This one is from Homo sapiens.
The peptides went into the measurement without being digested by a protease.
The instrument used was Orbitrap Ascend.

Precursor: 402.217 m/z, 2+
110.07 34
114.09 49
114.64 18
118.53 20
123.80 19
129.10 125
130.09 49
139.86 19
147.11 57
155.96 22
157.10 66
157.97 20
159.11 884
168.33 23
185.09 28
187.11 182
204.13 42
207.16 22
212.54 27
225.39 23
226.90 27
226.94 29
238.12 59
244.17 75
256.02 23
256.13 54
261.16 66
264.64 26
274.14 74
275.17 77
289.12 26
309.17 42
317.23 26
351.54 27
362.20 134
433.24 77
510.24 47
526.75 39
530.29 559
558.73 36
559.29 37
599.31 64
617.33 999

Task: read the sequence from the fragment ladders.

Precursor: m/z 402.217; charge: 2+; neutral mass: 802.419 Da.

Here is the y series, read from the C-terminus and starting from water plus a proton (19.018):
y1 147.11: +128.09 = K
y2 204.13: +57.02 = G
y3 275.17: +71.04 = A
y4 362.20: +87.03 = S
y5 433.24: +71.04 = A
y6 530.29: +97.05 = P
y7 617.33: +87.04 = S
Whole peptide (MH+) minus the last y ion: 186.10 = a gap consistent with W, or S + V

Reading the b ions from the N-terminus, with a proton (1.007) as the start:
b2 187.11: +186.10 = a gap consistent with S + V
b3 274.14: +87.03 = S

So far the sequence reads <186.10>SPASAGK, with masses in place of the unread parts.

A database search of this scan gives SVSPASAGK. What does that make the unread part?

186.10 = SV (calculated 186.100)
Whole peptide: calculated 802.418 Da, measured 802.419.

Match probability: 0.99
Labelled peaks:
y1+ 147.11
y2+ 204.13
y3+ 275.17
y4+ 362.20
y5+ 433.24
y6+ 530.29
y7+ 617.33
y7++ 309.17
b2+ 187.11
b3+ 274.14
y1-H2O+ 129.10
y1-NH3+ 130.09
y7-H2O+ 599.31
b3-H2O+ 256.13
a2+ 159.11
int. SP-CO 157.10
int. SP 185.09